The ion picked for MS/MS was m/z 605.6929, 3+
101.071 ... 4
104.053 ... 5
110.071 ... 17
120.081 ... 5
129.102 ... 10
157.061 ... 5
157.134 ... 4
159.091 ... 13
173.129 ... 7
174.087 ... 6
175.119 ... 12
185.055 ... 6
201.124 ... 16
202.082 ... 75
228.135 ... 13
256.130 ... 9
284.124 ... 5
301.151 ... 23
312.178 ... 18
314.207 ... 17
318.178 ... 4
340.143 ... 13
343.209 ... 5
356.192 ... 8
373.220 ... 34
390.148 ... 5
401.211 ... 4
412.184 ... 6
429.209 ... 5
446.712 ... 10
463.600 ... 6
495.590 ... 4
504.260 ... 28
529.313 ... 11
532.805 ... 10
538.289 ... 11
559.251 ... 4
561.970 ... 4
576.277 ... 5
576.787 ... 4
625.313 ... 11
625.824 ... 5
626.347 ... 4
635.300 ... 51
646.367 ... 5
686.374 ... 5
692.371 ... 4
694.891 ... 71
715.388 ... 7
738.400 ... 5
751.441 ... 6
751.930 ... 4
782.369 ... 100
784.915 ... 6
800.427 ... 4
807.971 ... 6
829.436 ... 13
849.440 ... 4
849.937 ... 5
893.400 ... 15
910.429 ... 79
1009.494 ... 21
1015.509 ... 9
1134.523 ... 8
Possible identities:
#1 SLLIPAGVPHSVIARER: 0.90
Mods: none | Monoisotopic mass: 1814.0527 Da | Precursor error: +2.3 ppm | Share of listed intensity explained: 19% | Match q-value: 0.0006 | Source protein: Cupin 2 conserved barrel domain protein (Amuc_0914, B2UQL1) | Position in protein: 84-100 | Taxon: Akkermansia muciniphila | Residues whose order the peaks leave open: S1-L2, A6-V8, P9-E16
Fragment annotation: 694.891 [y13(2+)]; 314.207 [b3]; 110.071 [imm H]; 201.124 [b2]; 175.119 [y1]; 532.805 [y9(2+)]; 173.129 [a2]; 751.441 [y14(2+)]; 807.971 [y15(2+)]; 646.367 [y12(2+)]; 686.374 [y13-NH3(2+)]
Further peaks fit a co-eluting peptide: SNVQFMMPTR (2+), giving 202.082 [b2]; 301.151 [b3]; 373.220 [y3]; 429.209 [b4]; 504.260 [y4]; 576.277 [b5]; 635.300 [y5]; 782.369 [y6]; 910.429 [y7]; 1009.494 [y8]

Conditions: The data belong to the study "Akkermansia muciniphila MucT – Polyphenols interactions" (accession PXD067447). The sample was obtained from Akkermansia muciniphila ATCC BAA-835. Recorded for this sample: strain: MucT (ATCC BAA-835); material: cells; medium: basal medium; treatment: vehicle control; time: 21 h. The digesting enzyme was trypsin. Note that the data were acquired on Orbitrap Exploris 480 with HCD fragmentation.